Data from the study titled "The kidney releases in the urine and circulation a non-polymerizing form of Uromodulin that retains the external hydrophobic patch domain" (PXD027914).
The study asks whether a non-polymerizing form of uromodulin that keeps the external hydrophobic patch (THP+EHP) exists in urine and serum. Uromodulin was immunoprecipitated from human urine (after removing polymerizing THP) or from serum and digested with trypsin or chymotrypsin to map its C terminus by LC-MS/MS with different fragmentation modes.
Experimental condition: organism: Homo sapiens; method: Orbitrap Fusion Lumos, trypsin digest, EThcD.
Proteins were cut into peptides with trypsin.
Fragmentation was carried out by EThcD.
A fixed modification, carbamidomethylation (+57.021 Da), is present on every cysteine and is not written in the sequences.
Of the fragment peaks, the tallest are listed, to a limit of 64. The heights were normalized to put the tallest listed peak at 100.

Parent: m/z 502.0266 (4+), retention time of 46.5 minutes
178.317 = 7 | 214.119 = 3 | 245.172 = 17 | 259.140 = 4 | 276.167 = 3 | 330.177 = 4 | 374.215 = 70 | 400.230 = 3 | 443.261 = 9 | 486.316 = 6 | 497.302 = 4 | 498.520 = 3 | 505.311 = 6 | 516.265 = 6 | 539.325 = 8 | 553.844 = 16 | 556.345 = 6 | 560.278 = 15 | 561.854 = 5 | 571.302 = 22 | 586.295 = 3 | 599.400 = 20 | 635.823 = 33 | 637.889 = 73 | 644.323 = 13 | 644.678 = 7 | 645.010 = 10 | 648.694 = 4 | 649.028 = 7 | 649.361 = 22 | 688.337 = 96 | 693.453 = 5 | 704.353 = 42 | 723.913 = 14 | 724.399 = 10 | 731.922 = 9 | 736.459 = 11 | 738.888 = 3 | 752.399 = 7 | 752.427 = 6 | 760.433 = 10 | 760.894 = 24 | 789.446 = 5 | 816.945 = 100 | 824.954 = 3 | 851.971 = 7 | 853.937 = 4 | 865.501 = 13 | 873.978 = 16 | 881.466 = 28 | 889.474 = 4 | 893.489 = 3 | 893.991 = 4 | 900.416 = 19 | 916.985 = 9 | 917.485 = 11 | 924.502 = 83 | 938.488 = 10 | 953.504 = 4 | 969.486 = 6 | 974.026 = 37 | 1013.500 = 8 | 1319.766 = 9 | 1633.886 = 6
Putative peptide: RAEEGQDPIKEHLLLTR (0.99)
Modified residues: none; Elemental formula: C86H145N27O28; Bonds covered: 14 of 16; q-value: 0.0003; Measured neutral mass: 2004.077 Da
Peak identities: c_2 245.172; y_2-NH3 259.140; y_2 276.167; c_3 374.215; z_4 486.316; z_8++ 497.302; y_8++ 505.311; z_9++ 553.844; c_5 560.278; y_9++ 561.854; c_10++ 571.302; z_5 599.400; c_11++ 635.823; c_6 688.337; c_12++ 704.353; z_12++ 723.913; y_12++ 731.922; z_6 736.459; z_13++ 752.427; y_13++ 760.433; c_13++ 760.894; z_14++ 816.945; y_14++ 824.954; z_7 865.501; c_15++ 873.978; z_15++ 881.466; y_15++ 889.474; c_8 900.416; z_16++ 916.985; z_16++ M+1 917.485; c_16++ 924.502; c_9 1013.500; z_11+H 1319.766; z_14+H 1633.886